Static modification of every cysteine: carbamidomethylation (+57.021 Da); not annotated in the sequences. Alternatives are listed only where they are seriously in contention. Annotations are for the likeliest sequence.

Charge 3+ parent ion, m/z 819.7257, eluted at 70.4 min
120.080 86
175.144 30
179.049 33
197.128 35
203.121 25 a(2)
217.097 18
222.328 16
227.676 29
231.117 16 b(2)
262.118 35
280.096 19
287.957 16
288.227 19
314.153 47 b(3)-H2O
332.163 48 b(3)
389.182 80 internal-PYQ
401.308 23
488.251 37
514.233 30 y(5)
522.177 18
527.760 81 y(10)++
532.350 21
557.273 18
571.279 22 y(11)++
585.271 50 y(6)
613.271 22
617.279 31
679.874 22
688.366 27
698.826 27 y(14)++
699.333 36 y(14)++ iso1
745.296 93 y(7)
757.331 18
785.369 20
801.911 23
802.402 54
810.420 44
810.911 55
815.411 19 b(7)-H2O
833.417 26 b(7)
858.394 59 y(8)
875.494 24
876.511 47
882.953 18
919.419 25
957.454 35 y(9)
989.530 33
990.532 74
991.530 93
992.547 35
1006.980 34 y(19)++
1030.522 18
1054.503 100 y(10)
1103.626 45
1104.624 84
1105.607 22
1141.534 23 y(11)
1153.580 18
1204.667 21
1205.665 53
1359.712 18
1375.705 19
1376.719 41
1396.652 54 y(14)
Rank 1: VMTIPYQPMPASSPVICAGGQD(-18.01)R (very likely, 85%) / none of these (long shot, 15%)
Modifications: dehydration on D22; Precursor mass error: -4.0 ppm; Cleavages seen: 12 of 22; Protein match: Poly(rC)-binding protein 1 (PCBP1, Q15365); Position in protein: 178-200; Measured neutral mass: 2456.155 Da

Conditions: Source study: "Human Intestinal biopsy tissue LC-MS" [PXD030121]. Sample from Homo sapiens. Sample details: material: colon biopsy tissue; clinical group: severe ulcerative colitis; treatment: none (no infliximab history). Cleaved with trypsin. Peptides were fragmented with HCD and the spectra were recorded on Orbitrap Exploris 480.